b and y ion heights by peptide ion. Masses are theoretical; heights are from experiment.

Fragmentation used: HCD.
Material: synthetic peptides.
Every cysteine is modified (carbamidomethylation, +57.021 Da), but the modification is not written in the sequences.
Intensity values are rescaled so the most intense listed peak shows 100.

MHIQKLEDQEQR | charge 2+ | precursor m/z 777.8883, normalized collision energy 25
175.119 19 y1
269.107 100 b2
303.178 32 y2
382.191 76 b3
510.249 30 b4
560.279 87 y4
638.344 25 b5
643.839 45 y10²⁺
675.306 14 y5
712.368 47 y11²⁺
751.428 16 b6
804.348 24 y6
880.471 17 b7
917.432 72 y7
995.498 60 b8
1045.527 42 y8
1173.586 70 y9
1252.599 16 b10
1286.670 50 y10

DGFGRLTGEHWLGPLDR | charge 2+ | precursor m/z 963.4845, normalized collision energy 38
175.119 100 y1
497.267 3 y8²⁺
500.283 14 y4
533.247 10 b5
535.754 16 b10²⁺
557.304 37 y5
628.794 10 b11²⁺
670.388 22 y6
856.468 25 y7
876.429 5 b16²⁺
905.971 78 y16²⁺
933.442 31 b9
993.526 24 y8
1070.501 15 b10
1179.591 12 y10
1280.638 18 y11
1393.722 11 y12
1751.850 3 b16

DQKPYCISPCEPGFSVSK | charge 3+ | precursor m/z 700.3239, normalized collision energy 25
147.113 2 y1
234.145 5 y2
244.093 14 b2
333.213 1 y3
361.198 15 y7²⁺
372.188 3 b3
396.671 13 b6²⁺
420.245 4 y4
453.213 6 b7²⁺
469.241 1 b4
496.729 24 b8²⁺
505.734 1 y9²⁺
545.255 5 b9²⁺
554.261 100 y10²⁺
567.314 1 y5
597.777 24 y11²⁺
624.335 4 y6
625.271 1 b10²⁺
632.304 3 b5
689.792 3 b11²⁺
721.388 50 y7
734.334 1 y13²⁺
738.318 1 b12²⁺
792.334 17 b6
850.430 10 y8
864.392 6 y15²⁺
905.419 15 b7
928.440 5 y16²⁺
992.451 27 b8
992.469 27 y17²⁺
1010.461 8 y9
1089.503 1 b9
1107.514 60 y10
1194.546 11 y11
1249.534 1 b10
1307.630 1 y12
1378.577 3 b11